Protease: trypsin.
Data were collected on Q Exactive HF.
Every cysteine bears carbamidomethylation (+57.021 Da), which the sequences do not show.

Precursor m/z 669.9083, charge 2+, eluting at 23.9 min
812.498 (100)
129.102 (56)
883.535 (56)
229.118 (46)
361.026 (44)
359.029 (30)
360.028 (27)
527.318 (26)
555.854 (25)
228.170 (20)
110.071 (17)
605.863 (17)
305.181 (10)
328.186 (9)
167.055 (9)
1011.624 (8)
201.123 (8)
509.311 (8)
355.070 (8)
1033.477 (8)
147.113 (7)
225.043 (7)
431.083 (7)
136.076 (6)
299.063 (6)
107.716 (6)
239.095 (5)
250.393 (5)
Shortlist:
1. VEVKAPGILERK 90%
Chemical formula: C60H107N17O17 | Theoretical neutral mass: 1337.8031 Da | Error: -0.8 ppm | Intensity explained: 64% | Backbone bonds with an ion: 5 of 11 | Neutral mass: 1337.802 Da
Marked peaks: 129.102 y1-H2O; 147.113 y1; 201.123 a2; 228.170 int. VK; 229.118 b2; 328.186 b3; 509.311 b5-H2O; 527.318 b5; 555.854 y10²⁺; 812.498 y7; 883.535 y8; 1011.624 y9